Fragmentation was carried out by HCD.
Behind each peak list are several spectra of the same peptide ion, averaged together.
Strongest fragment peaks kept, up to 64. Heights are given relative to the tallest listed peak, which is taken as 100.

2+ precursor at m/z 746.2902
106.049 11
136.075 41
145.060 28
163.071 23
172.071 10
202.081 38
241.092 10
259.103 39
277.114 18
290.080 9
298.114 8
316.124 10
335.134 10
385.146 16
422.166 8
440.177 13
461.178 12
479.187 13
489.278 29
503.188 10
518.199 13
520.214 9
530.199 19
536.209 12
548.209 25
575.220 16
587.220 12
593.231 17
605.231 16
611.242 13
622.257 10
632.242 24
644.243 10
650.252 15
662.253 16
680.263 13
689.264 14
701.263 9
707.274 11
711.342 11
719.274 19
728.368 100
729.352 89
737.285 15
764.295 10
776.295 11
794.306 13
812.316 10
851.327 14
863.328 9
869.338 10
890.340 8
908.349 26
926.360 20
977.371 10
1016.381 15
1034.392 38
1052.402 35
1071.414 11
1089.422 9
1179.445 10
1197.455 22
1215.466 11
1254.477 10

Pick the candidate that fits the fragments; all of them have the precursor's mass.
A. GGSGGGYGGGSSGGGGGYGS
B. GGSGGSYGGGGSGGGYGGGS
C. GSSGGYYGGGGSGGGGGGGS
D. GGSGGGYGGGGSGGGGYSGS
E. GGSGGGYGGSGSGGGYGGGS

Answer: B
How many b and y ions does each candidate match? 13 for A, 17 for B, 5 for C, 12 for D and 15 for E.

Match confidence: 99%
Fragment annotation:
  106.049 y1
  136.075 immonium Y
  145.060 y2-H2O
  163.071 y2
  172.071 int. GGG
  202.081 b3
  241.092 b4-H2O
  259.103 b4
  277.114 y4
  298.114 b5-H2O
  316.124 b5
  335.134 int. YGGG
  385.146 b6-H2O
  422.166 y5-H2O
  440.177 y5
  479.187 y6-H2O
  536.209 y7-H2O
  548.209 b7-H2O
  593.231 y8-H2O
  605.231 b8-H2O
  611.242 y8
  662.253 b9-H2O
  680.263 b9
  719.274 b10-H2O
  737.285 b10
  776.295 b11-H2O
  794.306 b11
  812.316 y11
  851.327 y12-H2O
  863.328 b12-H2O
  869.338 y12
  908.349 y13-H2O
  926.360 y13
  977.371 b14-H2O
  1034.392 b15-H2O
  1052.402 b15
  1071.414 y14-H2O
  1089.422 y14
  1197.455 b16-H2O
  1215.466 b16
  1254.477 b17-H2O